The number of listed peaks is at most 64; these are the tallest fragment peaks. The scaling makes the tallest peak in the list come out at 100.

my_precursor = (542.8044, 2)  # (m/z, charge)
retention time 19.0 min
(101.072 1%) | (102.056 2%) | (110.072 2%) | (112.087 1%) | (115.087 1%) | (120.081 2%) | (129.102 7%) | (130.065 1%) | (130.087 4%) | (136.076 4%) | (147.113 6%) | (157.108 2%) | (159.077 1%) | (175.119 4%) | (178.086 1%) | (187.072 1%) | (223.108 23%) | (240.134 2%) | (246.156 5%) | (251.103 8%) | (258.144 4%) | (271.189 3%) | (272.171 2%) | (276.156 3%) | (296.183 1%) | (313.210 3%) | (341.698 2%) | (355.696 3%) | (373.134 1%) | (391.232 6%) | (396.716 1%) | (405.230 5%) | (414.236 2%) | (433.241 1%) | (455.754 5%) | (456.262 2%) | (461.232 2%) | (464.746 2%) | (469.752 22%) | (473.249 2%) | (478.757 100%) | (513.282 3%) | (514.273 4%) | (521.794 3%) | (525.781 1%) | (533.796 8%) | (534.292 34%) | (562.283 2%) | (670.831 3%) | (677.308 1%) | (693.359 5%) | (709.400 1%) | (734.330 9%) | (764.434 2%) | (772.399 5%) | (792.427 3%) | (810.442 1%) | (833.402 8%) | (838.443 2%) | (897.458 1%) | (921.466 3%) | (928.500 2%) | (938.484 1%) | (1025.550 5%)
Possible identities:
- RRPGGWVEK	very strong, 99%
PTMs: none
Chemical formula: C48H77N17O12
Theoretical neutral mass: 1083.5938 Da
Intensity explained: 34%
Cleavages seen: 5 of 8
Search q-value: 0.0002
From protein: Sodium/potassium-transporting ATPase subunit alpha-1 (ATP1A1, P05023)
Measured neutral mass: 1083.594 Da
Stretches of unproven order: P3-W6
Ions assigned: 102.056 [imm E]; 112.087 [imm R-NH3]; 129.102 [y1-H2O]; 130.087 [y1-NH3]; 147.113 [y1]; 258.144 [y2-H2O]; 276.156 [y2]; 296.183 [b2-NH3]; 313.210 [b2]; 355.696 [b6 2+]; 396.716 [b7-NH3 2+]; 405.230 [b7 2+]; 469.752 [b8 2+]; 533.796 [p-H2O 2+]; 534.292 [p-NH3 2+]; 693.359 [b6-NH3]; 772.399 [y7]; 792.427 [b7-NH3]; 921.466 [b8-NH3]; 928.500 [y8]

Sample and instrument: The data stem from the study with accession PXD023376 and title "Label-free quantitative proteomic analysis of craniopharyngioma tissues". The sample comes from Homo sapiens. Conditions of this sample: material: tumor tissue; clinical group: adamantinomatous craniopharyngioma. Digestion: trypsin. Instrument: Q Exactive Plus (fragmentation by HCD).